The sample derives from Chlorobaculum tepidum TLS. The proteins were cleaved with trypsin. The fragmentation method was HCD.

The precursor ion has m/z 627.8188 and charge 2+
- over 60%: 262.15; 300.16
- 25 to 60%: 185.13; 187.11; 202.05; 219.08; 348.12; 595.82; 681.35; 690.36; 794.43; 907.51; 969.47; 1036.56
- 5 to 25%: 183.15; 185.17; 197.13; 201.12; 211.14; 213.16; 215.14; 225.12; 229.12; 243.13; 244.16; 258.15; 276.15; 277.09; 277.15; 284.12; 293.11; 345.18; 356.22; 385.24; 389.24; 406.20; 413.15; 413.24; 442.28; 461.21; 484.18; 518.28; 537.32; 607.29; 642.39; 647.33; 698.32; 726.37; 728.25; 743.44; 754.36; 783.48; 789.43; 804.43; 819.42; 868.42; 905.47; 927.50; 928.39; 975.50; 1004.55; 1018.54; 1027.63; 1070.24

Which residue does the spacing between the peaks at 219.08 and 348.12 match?
Delta = 129.04; match: glutamate (E) (residue mass 129.04).

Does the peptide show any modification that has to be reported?
Yes, oxidation on M2.

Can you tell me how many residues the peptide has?
Length: 10 residues.

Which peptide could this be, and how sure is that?
AM(+15.99)EIIYELEK
Reliability: 99%

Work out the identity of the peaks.
  276.15 y2
  389.24 y3
  518.28 y4
  681.35 y5
  794.43 y6
  907.51 y7
  1036.56 y8
  219.08 b2
  348.12 b3
  461.21 b4
  258.15 y2-H2O
  1018.54 y8-H2O
  284.12 b3-CH4SO
  595.82 prec-CH4SO²⁺
  356.22 internal EII
  406.20 internal IYE